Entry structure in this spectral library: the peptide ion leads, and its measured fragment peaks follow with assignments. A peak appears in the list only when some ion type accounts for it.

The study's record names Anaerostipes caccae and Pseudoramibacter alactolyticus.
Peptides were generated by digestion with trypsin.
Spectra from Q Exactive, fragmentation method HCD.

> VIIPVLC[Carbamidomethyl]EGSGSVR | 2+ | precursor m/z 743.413
169.134; 24 int PV-CO
175.119; 9 y1
183.150; 3 int IP-CO
185.165; 37 a2
197.129; 29 int PV
211.145; 4 int IP
213.160; 68 b2
310.214; 13 int IPV
326.245; 4 b3
423.297; 3 b4
470.243; 3 int PVLC[Carbamidomethyl]
562.294; 11 y6
580.791; 47 y11²⁺
637.332; 10 y12²⁺
691.343; 8 y7
851.367; 27 y8
964.452; 42 y9
1063.530; 13 y10
1143.538; 3 y11-NH3
1160.573; 100 y11
1273.657; 11 y12
Conf.: 0.99

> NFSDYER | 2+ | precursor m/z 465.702
84.045; 43 imm. E-H2O
87.056; 19 a1
88.040; 36 imm. D
102.055; 19 imm. E
112.088; 8 imm. R-NH3
120.081; 100 imm. F
136.076; 39 imm. Y
158.092; 13 y1-NH3
175.119; 51 y1
234.124; 68 a2
245.091; 17 b2-NH3
262.120; 15 b2
304.161; 15 y2
582.249; 39 y4
669.285; 92 y5
Conf.: 0.95

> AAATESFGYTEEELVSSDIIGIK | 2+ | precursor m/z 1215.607
173.091; 10 int AT
214.118; 15 b3
297.155; 12 b4-H2O
317.218; 30 y3
430.301; 29 y4
513.237; 16 b6-H2O
543.390; 19 y5
658.412; 16 y6
745.438; 26 y7
832.475; 100 y8
931.551; 48 y9
1044.632; 26 y10
1173.675; 18 y11
1302.717; 37 y12
1431.757; 58 y13
1532.799; 93 y14
1695.854; 30 y15
1734.870; 24 y16-H2O
1752.896; 88 y16
1899.936; 36 y17
1986.988; 56 y18
Conf.: 0.99

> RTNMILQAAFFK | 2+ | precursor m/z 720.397
101.071; 8 imm. Q
120.081; 100 imm. F
129.102; 44 y1-H2O
130.086; 23 y1-NH3
143.082; 3 int AA
147.113; 44 y1
242.149; 13 int LQ
276.171; 8 y2-H2O
294.181; 49 y2
365.206; 14 b6²⁺
429.237; 15 b7²⁺
441.250; 18 y3
456.242; 6 b8-NH3²⁺
464.755; 26 b8²⁺
500.270; 6 b9²⁺
503.240; 4 b4
512.284; 6 y4
583.326; 7 y5
588.329; 5 a5
616.325; 19 b5
694.362; 3 y6-NH3
701.410; 4 a6
711.387; 5 y6
711.878; 8 precursor-NH3²⁺
729.406; 17 b6
857.465; 22 b7
900.508; 9 a8
928.506; 19 b8
971.544; 23 a9
982.506; 4 b9-NH3
999.540; 47 b9
1118.615; 30 a10
1146.610; 38 b10
1265.685; 14 a11
1293.677; 11 b11
Conf.: 0.99

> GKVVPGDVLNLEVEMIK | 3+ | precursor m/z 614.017
129.103; 68 y1-H2O
130.086; 12 y1-NH3
147.113; 31 y1
169.097; 10 b2-NH3
186.123; 32 b2
200.140; 27 int LN-CO
201.123; 9 int EV-CO
211.107; 19 int EV-H2O
215.139; 15 int LE-CO
228.134; 26 int LN
229.118; 17 int EV
243.135; 16 int LE
260.197; 30 y2
267.182; 17 b3-H2O
270.109; 36 int PGD
285.192; 27 b3
340.152; 11 int EVE-H2O
356.267; 20 a4
358.161; 23 int EVE
369.179; 36 int VPGD
384.261; 79 b4
391.238; 28 y3
520.282; 36 y4
596.306; 20 int PGDVLN
619.351; 72 y5
653.361; 83 b7
720.378; 16 y13-NH3²⁺
724.438; 14 a8
730.381; 18 y6-H2O
748.392; 63 y6
752.428; 100 b8
861.474; 52 y7
958.498; 23 y8-NH3
975.526; 87 y8
979.546; 17 b10
1088.618; 14 y9
Conf.: 0.99

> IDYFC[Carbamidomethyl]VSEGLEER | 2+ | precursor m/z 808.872
120.081; 25 imm. F
136.076; 72 imm. Y
171.112; 16 int GL
175.119; 20 y1
187.108; 7 int VS
201.123; 16 a2
229.119; 15 b2
304.162; 12 y2
392.185; 20 b3
603.311; 15 y5
732.348; 13 y6
819.382; 100 y7
918.447; 42 y8
1078.483; 85 y9
1225.557; 41 y10
1388.625; 17 y11
1503.637; 18 y12
Conf.: 0.99